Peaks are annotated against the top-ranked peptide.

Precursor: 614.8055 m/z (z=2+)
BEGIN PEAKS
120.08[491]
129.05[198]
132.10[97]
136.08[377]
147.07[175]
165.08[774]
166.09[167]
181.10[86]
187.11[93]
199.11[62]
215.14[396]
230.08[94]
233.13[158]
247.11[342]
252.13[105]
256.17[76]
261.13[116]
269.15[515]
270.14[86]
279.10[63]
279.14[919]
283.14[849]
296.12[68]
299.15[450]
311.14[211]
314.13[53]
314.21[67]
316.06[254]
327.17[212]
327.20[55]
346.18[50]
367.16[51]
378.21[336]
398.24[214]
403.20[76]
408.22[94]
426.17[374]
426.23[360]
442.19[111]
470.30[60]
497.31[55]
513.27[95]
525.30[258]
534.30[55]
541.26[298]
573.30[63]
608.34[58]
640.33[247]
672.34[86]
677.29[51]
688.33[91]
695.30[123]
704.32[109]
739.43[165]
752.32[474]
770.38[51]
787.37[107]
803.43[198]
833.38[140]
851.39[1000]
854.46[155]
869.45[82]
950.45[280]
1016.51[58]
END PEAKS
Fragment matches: 132.10 [y1], 279.14 [y2], 378.21 [y3], 534.30 [y5], 803.43 [y8], 311.14 [b2], 426.17 [b3], 695.30 [b6], 752.32 [b7], 851.39 [b8], 950.45 [b9], 215.14 [y2-CH4SO], 261.13 [y2-H2O], 314.21 [y3-CH4SO], 470.30 [y5-CH4SO], 739.43 [y8-CH4SO], 854.46 [y9-CH4SO], 677.29 [b6-H2O], 833.38 [b8-H2O], 283.14 [a2], 181.10 [internal-PT-H2O], 199.11 [internal-PT], 247.11 [internal-VM(ox)], 252.13 [internal-PTA-H2O], 256.17 [internal-GVV], 270.14 [internal-PTA], 279.10 [internal-YD], 296.12 [internal-DPT-H2O], 314.13 [internal-DPT], 327.17 [internal-PTAG], 327.20 [internal-AGVV], 346.18 [internal-VVM(ox)], 403.20 [internal-GVVM(ox)], 426.23 [internal-PTAGV], 525.30 [internal-PTAGVV], 136.08 [Y immonium]
Interpretation: FYDPTAGVVM(ox)L (confident)
Mods: oxidation on M10
Molecular formula: C57H85N11O17S
Monoisotopic mass: 1227.5846 Da
Explained intensity: 62%
Bonds covered: 7 of 10
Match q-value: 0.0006
Protein match: Mitochondrial potassium channel ATP-binding subunit (ABCB8, Q9NUT2)
Position in protein: 523-533
Protein's organism: Homo sapiens
Observed mass: 1227.596 Da
Order not fixed by the main ion series: F1-Y2, P4-A6

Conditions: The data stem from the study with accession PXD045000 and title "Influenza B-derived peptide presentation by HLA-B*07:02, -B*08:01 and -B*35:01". In terms of species, the sample is from Homo sapiens. Experimental condition: strain: C1R.B*35:01; material: B-lymphoblastoid cells; genotype: transfected with HLA-B*35:01; treatment: uninfected; extract: HLA class I peptides immunopurified with W6/32 antibody; fraction: pool 3. The peptides went into the measurement without being digested by a protease. Analysis was carried out on Q Exactive.